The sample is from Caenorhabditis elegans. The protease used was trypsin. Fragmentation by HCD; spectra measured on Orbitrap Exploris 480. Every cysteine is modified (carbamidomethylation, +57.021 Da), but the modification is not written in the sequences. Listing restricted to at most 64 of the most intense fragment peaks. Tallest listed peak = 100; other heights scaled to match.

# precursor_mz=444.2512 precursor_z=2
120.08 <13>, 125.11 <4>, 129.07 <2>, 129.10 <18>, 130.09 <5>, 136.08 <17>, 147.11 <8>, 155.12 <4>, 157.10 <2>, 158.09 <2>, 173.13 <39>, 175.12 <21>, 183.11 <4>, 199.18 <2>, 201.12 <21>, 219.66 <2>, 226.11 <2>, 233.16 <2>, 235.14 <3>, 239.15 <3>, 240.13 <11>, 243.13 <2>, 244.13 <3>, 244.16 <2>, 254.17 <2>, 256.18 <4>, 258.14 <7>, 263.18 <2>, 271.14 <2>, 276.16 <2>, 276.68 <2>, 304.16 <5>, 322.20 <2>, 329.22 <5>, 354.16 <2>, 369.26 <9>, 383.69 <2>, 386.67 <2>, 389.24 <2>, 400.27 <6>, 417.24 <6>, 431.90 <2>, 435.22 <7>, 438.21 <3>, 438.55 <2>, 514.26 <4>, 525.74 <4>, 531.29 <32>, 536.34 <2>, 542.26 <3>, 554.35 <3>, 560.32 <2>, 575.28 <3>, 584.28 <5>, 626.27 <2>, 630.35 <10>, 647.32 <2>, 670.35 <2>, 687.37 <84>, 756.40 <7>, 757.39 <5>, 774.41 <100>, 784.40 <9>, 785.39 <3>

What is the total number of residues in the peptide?
The peptide has 8 residues.

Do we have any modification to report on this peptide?
No, none to report.

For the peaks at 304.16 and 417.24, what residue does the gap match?
The two peaks differ by 113.08; this matches leucine or isoleucine (L/I), residue mass 113.08.

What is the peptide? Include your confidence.
LSGVNLER
Posterior probability: 99%

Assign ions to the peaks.
175.12 [y1] | 304.16 [y2] | 417.24 [y3] | 531.29 [y4] | 630.35 [y5] | 687.37 [y6] | 774.41 [y7] | 201.12 [b2] | 258.14 [b3] | 158.09 [y1-NH3] | 514.26 [y4-NH3] | 670.35 [y6-NH3] | 756.40 [y7-H2O] | 183.11 [b2-H2O] | 240.13 [b3-H2O] | 173.13 [a2] | 129.10 [internal-GV-CO] | 157.10 [internal-GV] | 243.13 [internal-LE] | 271.14 [internal-GVN]

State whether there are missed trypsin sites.
None.